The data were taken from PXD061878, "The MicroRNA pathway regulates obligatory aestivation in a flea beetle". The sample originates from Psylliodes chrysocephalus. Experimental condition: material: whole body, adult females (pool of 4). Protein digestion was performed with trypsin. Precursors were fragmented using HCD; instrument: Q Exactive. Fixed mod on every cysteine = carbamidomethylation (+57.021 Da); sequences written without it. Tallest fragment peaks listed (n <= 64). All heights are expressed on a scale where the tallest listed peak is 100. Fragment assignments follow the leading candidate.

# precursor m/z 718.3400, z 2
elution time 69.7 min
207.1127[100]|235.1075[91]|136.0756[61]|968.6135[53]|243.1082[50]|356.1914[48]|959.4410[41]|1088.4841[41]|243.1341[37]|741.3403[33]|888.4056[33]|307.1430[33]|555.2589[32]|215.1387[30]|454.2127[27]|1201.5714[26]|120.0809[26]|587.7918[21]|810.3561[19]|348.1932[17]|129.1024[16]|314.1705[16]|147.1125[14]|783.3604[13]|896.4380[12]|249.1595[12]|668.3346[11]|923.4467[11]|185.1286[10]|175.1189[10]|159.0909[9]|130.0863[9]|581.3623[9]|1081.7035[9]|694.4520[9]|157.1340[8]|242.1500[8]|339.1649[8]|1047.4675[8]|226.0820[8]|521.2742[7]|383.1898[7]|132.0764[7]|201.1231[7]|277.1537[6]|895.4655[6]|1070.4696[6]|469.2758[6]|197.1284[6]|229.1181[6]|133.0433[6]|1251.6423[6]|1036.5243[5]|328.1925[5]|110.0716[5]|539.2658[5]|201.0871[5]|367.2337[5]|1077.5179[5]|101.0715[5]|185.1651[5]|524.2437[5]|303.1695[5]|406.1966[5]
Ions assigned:
207.1127,a2
235.1075,b2
136.0756,immonium Y
959.4410,y7
1088.4841,y8
243.1341,internal-LE
741.3403,y5
888.4056,y6
307.1430,y2
555.2589,y4
215.1387,internal-LE-CO
454.2127,y3
1201.5714,y9
120.0809,immonium F
348.1932,b3
129.1024,y1-H2O
314.1705,internal-LEA
147.1125,y1
249.1595,internal-YL-CO
159.0909,immonium W
130.0863,y1-NH3
277.1537,internal-YL
1070.4696,y8-H2O
133.0433,immonium C(cam)
201.0871,internal-EA
406.1966,internal-YLE
Peptide matches:
1) AYLEAFWTFCK (prob. 0.99)
Chemical formula: C70H94N14O17S
Error: +0.9 ppm
Bonds covered: 9 of 10
Protein: Uncharacterized protein (PSYICH_LOCUS2717, A0A9P0CF01)
Organism: Psylliodes chrysocephalus
Residues the ladder does not order: A1-Y2